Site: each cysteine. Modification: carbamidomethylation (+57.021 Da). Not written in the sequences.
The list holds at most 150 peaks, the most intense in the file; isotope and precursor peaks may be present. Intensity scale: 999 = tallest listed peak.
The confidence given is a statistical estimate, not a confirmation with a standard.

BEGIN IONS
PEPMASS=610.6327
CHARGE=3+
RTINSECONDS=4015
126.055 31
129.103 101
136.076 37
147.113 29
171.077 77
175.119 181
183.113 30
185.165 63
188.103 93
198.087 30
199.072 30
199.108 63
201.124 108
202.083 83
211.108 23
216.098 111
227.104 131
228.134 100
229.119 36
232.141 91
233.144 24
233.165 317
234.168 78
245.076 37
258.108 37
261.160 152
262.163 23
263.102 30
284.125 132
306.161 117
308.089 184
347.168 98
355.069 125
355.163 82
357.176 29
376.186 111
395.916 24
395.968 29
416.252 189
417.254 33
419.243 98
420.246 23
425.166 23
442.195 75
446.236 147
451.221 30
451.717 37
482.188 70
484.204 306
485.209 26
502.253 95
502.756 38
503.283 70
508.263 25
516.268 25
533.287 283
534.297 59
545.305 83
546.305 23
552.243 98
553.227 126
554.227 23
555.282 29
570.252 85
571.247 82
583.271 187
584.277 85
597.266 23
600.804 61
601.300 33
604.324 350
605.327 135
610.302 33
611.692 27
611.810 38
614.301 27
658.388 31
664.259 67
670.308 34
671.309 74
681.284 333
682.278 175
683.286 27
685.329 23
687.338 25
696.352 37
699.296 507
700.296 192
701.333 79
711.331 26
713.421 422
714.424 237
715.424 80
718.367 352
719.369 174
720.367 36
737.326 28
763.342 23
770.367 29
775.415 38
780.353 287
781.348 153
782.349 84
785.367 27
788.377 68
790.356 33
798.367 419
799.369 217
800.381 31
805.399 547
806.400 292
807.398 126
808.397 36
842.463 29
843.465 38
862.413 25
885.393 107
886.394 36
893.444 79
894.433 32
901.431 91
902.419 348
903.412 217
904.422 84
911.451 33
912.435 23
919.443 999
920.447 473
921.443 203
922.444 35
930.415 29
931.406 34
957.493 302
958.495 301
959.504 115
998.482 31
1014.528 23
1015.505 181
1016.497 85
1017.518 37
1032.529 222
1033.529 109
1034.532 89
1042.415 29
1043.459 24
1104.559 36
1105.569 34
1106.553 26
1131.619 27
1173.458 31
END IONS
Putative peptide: QSPEGAEVLNSNANLMR
Match probability: 0.99
Close rivals: -
Chemical formula: C74H124N24O28S
Calculated monoisotopic mass: 1828.8738 Da
Precursor mass error: +1.4 ppm
Cleavages seen: 13 of 16
Observed mass: 1828.876 Da
What each peak is:
ion	m/z
y1	175.12
a2	188.10
b2-H2O	198.09
b2-NH3	199.07
int PE-CO	199.11
int EV-CO	201.12
int NS	202.08
int EV-H2O	211.11
b2	216.10
int PE	227.10
int LN	228.13
int EV	229.12
int EGA	258.11
int PEG	284.13
y2	306.16
int PEGA	355.16
int GAEV	357.18
y3	419.24
y3 isotope	420.25
b4-NH3	425.17
b4	442.20
y8-H2O(2+)	451.22
y8-NH3(2+)	451.72
b5-NH3	482.19
int PEGAE	484.20
int PEGAE isotope	485.21
y4	533.29
b6-H2O	552.24
b6-NH3	553.23
b6-NH3 isotope	554.23
b6	570.25
int PEGAEV	583.27
int PEGAEV isotope	584.28
y5	604.32
y5 isotope	605.33
b7-H2O	681.28
b7	699.30
b7 isotope	700.30
y6	718.37
y6 isotope	719.37
y6 2nd isotope	720.37
a8	770.37
b8-H2O	780.35
y7-NH3	788.38
b8	798.37
b8 isotope	799.37
y7	805.40
y7 isotope	806.40
y7 2nd isotope	807.40
y7 3rd isotope	808.40
b9-H2O	893.44
y8-H2O	901.43
y8-NH3	902.42
b9	911.45
y8	919.44
y8 isotope	920.45
y8 2nd isotope	921.44
y8 3rd isotope	922.44
y9-NH3	1015.51
y9	1032.53
y9 isotope	1033.53
y9 2nd isotope	1034.53
Probable co-eluting peptide: LFDEPLSPATK [z=2] - y1 147.11, b2 261.16, b3 376.19, y4 416.25, y5 503.28, y7 713.42, y8 842.46, y9 957.49, y10 1104.56

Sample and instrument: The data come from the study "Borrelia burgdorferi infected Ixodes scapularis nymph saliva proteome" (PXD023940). Recorded for this sample: organism: Ixodes scapularis; material: saliva. Peptides were generated by digestion with trypsin. Run on Q Exactive.